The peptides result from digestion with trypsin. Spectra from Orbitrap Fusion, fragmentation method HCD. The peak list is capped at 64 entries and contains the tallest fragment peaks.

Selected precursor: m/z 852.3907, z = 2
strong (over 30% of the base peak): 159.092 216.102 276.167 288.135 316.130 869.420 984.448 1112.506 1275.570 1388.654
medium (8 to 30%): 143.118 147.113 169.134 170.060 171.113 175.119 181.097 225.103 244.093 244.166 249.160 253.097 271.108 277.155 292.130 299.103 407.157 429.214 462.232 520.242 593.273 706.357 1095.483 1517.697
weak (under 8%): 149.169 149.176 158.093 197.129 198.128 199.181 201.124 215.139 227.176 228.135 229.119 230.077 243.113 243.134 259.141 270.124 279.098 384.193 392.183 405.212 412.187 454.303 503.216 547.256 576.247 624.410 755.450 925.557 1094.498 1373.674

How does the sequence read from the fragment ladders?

With m/z 852.3907 and charge 2+, the precursor has a neutral mass of 1702.767 Da.

y ions, from the C-terminus, starting at water plus a proton (19.018):
y1 175.119: +156.101 = R
y2 276.167: +101.048 = T
y3 405.212: +129.045 = E
y4 462.232: +57.020 = G
y5 593.273: +131.041 = M
y6 706.357: +113.084 = L/I
y7 869.420: +163.063 = Y
y8 984.448: +115.028 = D
y9 1112.506: +128.058 = Q
y10 1275.570: +163.064 = Y
y11 1388.654: +113.084 = L/I
y12 1517.697: +129.043 = E
Gap between the last y ion and the whole peptide (MH+): 186.08 = W

b ions: N-terminus first, starting mass one proton (1.007):
b2 316.130: +315.123 = possibly E + W
b3 429.214: +113.084 = L/I

For the matched peptide, WELYQDYLMGETR, the calculated mass is 1702.766 Da. These steps cannot tell L from I.

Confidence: very high, 99%
Labelled peaks:
mz,ion
158.093,y(1)-NH3
159.092,Imm-W
175.119,y(1)
215.139,int(EL-CO)
243.134,int(EL)
244.093,int(QD)
249.160,int(LY-CO)
259.141,y(2)-NH3
276.167,y(2)
277.155,int(LY)
279.098,int(DY)
288.135,a(2)
292.130,int(YQ)
316.130,b(2)
392.183,int(DYL)
405.212,y(3)
407.157,int(YQD)
429.214,b(3)
462.232,y(4)
520.242,int(LYQD)
576.247,y(5)-NH3
593.273,y(5)
706.357,y(6)
869.420,y(7)
984.448,y(8)
1095.483,y(9)-NH3
1112.506,y(9)
1275.570,y(10)
1388.654,y(11)
1517.697,y(12)